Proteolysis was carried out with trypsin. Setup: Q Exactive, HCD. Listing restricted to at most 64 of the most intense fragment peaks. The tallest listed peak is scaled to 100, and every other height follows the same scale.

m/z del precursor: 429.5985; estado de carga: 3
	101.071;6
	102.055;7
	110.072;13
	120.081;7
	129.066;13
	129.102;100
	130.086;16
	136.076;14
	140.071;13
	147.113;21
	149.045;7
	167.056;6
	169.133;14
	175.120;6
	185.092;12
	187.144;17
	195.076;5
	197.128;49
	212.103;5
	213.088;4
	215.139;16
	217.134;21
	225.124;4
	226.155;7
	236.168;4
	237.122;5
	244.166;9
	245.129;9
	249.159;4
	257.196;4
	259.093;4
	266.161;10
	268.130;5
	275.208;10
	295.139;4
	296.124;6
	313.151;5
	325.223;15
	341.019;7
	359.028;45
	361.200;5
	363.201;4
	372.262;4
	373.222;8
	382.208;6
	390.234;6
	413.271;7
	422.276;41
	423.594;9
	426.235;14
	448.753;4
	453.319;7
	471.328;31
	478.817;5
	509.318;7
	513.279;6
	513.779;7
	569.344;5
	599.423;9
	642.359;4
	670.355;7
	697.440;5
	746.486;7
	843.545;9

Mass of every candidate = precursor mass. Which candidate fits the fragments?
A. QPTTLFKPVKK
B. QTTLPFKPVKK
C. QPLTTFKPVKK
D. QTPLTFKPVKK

Choice B (QTTLPFKPVKK). b and y ion matches: 6 for A, 9 for B, 6 for C and 6 for D.

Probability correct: 99%
Fragment assignments: a1 at 101.071, Imm-F at 120.081, y1-H2O at 129.102, y1-NH3 at 130.086, y1 at 147.113, b2-H2O at 212.103, b2-NH3 at 213.088, y4++ at 236.168, y2-H2O at 257.196, y2 at 275.208, b3-H2O at 313.151, internal-KPV at 325.223, internal-PFK at 373.222, y7++ at 422.276, precursor-H2O+++ at 423.594, b4-H2O at 426.235, y4-H2O at 453.319, y4 at 471.328, y8++ at 478.817, internal-PFKPV at 569.344, y5 at 599.423, b6-H2O at 670.355, internal-PFKPVK at 697.440, y6 at 746.486, y7 at 843.545